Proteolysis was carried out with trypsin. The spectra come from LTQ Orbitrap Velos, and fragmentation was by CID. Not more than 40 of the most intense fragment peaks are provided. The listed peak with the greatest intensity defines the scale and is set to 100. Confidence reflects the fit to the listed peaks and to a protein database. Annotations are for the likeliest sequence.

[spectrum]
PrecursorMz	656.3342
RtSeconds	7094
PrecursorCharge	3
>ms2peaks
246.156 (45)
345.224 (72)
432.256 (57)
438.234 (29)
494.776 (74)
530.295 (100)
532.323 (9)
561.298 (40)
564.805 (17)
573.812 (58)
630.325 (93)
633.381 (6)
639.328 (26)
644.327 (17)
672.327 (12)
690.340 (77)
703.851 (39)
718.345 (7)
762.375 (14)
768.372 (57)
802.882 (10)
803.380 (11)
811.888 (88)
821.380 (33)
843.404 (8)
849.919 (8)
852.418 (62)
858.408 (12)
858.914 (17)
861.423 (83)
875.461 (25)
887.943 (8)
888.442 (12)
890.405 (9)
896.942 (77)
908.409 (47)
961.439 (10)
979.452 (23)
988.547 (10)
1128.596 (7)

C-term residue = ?
R, that is, arginine.

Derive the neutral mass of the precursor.
Subtract 1.00728 from the m/z and multiply the result by 3: 1965.981 Da.

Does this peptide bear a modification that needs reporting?
No, there is none to report.

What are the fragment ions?
246.156: y2; 345.224: y3; 432.256: y4; 438.234: b8++; 494.776: b9++; 530.295: b10++; 561.298: y5; 564.805: b11-H2O++; 573.812: b11++; 630.325: b12-H2O++; 639.328: b12++; 672.327: y6-H2O; 690.340: y6; 703.851: b13++; 762.375: b7; 768.372: b14++; 802.882: b15-H2O++; 803.380: b15-H2O++ iso1; 811.888: b15++; 821.380: y7; 849.919: y16-H2O++; 852.418: b16-H2O++; 861.423: b16++; 875.461: b8; 887.943: b17-H2O++; 888.442: b17-H2O++ iso1; 890.405: y8-H2O; 896.942: b17++; 908.409: y8; 961.439: y9-H2O; 979.452: y9; 988.547: b9; 1128.596: b11-H2O

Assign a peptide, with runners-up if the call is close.
#1 HLPDIADILASMEESVAR | 99%

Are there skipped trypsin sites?
None were missed.